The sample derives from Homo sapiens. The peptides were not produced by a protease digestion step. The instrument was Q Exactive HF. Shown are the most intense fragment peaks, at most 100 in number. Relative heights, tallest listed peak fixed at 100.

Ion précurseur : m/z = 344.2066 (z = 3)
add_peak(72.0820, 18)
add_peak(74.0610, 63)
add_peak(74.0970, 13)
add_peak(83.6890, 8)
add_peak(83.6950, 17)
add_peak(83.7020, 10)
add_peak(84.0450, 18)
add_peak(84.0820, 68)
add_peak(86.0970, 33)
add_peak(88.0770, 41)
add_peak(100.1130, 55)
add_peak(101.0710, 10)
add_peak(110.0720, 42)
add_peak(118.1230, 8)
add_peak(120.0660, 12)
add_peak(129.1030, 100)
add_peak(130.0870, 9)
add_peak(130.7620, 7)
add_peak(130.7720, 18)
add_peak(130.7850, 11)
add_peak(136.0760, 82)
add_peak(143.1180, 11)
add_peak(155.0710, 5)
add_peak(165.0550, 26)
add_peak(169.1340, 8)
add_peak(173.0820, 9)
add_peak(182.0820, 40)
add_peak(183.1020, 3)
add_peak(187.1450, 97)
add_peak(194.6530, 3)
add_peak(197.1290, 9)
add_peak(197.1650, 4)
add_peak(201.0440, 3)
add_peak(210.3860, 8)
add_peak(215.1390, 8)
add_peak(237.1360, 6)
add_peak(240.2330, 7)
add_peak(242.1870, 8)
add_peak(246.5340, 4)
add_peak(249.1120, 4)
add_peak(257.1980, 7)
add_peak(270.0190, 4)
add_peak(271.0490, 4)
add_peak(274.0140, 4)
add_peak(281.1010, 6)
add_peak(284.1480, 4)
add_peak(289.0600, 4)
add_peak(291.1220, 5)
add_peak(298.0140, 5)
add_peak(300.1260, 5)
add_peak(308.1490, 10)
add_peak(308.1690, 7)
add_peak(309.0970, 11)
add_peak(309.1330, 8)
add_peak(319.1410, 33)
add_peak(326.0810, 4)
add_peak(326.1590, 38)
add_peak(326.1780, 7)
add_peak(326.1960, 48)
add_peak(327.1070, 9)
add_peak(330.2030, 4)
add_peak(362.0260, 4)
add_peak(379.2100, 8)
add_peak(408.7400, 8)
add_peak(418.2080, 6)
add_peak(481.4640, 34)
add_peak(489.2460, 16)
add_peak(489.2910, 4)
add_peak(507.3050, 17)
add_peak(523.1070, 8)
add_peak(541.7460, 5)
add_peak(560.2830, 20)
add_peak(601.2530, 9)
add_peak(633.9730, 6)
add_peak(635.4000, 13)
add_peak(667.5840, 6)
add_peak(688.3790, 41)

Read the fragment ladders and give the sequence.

Since the precursor at m/z 344.2066 has charge 3+, its neutral mass is 1029.598 Da.

Take water plus a proton (19.018) as the start and read the y series from the C-terminus:
y1 182.0820: +163.0642 = Y
y2 319.1410: +137.0590 = H
y3 418.2080: +99.0670 = V
y4 489.2460: +71.0380 = A
y5 560.2830: +71.0370 = A
y6 688.3790: +128.0960 = K
Spacing between the final y ion and MH+: 342.23 = a stretch of undetermined residues

That gives {342.23}KAAVHY; these steps do not settle the rest.

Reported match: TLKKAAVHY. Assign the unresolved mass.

342.23 = TLK (calculated 342.227)
Its calculated mass is 1029.597 Da, and the precursor gives 1029.598.

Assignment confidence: very strong
Ions assigned:
182.0820,y1
319.1410,y2
418.2080,y3
489.2460,y4
560.2830,y5
688.3790,y6
408.7400,y7(2+)
215.1390,b2
197.1290,b2-18
74.0610,a1
187.1450,a2
379.2100,AAVH internal
72.0820,imm(V)
84.0820,imm(K-17)
86.0970,imm(L/I)
110.0720,imm(H)
136.0760,imm(Y)